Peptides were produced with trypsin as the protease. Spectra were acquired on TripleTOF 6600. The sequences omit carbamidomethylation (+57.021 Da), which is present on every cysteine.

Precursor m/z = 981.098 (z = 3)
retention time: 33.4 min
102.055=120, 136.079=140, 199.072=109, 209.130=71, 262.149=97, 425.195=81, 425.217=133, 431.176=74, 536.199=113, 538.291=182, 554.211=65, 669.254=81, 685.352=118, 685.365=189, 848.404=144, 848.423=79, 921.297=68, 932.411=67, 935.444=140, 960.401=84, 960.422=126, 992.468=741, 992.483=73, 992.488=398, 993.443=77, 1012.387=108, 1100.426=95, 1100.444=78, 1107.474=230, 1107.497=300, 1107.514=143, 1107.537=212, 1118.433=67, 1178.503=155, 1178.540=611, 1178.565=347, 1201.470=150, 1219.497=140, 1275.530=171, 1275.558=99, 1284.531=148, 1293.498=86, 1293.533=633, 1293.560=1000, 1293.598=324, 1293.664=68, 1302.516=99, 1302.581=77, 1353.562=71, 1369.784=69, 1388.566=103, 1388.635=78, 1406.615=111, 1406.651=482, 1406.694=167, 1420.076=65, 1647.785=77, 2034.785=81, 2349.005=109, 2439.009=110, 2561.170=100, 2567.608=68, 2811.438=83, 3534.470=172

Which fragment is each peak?
1293.560 y11; 1178.540 y10; 1406.651 y12; 1293.598 y23-18(2+); 685.365 y5; 538.291 y4; 1201.470 b11-18; 1107.514 y9; 935.444 y7; 1219.497 b11; 425.217 y3; 102.055 imm E; 536.199 b5-18; 1406.615 y25-18(2+); 1302.516 b12-18; 1275.558 y11-18; 262.149 y2; 960.401 b8; 848.423 y6; 1100.444 b10-18; 1388.635 y12-18; 1302.581 y23(2+); 992.483 y8; 554.211 b5

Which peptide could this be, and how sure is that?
{"[-17.0265]-QPESEDKYGTTTSQLDADGSYFLYSR": "near certain, 99%"}